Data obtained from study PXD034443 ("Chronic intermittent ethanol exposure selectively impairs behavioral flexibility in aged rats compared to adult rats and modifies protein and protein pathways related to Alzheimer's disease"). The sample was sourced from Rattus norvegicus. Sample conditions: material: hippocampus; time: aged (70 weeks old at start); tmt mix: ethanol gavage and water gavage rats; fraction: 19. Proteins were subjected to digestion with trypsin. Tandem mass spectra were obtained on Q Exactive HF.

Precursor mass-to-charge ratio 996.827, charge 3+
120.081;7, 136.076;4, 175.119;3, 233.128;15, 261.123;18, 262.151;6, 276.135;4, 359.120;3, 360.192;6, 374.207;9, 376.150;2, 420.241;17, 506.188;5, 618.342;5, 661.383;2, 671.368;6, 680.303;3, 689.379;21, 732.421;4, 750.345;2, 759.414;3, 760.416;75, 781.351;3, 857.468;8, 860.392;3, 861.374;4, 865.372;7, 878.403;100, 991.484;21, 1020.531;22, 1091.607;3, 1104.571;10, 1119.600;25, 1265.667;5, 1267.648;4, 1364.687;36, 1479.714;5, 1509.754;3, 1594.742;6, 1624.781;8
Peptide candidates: {"(+304.21)-DPTAAPYVFQDDPYLIPTSAMESR": "99%"}
Modified residues: a TMTpro tag on the N-terminus | Formula: C128[13C]7H203N29[15N]2O43S | Calculated monoisotopic mass: 2987.4547 Da | Bonds covered: 17 of 23 | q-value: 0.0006 | Precursor neutral mass: 2987.459 Da | Order not shown by the fragments: P2-T3, F9-Q10, P13-Y14, S19-E22
Annotation: 120.081 imm F | 136.076 imm Y | 175.119 y1 | 233.128 internal PY-CO | 261.123 internal PY | 262.151 y2 | 276.135 internal FQ | 359.120 internal QDD | 360.192 internal PYV | 374.207 internal PYL | 376.150 internal DPY | 420.241 b1 | 506.188 internal FQDD | 618.342 b3 | 661.383 a4 | 671.368 b4-H2O | 680.303 y6 | 689.379 b4 | 732.421 a5 | 750.345 internal PYVFQD | 760.416 b5 | 781.351 y7 | 857.468 b6 | 860.392 y8-H2O | 861.374 y8-NH3 | 878.403 y8 | 991.484 y9 | 1020.531 b7 | 1091.607 a8 | 1104.571 y10 | 1119.600 b8 | 1364.687 y12 | 1479.714 y13 | 1509.754 b11 | 1594.742 y14 | 1624.781 b12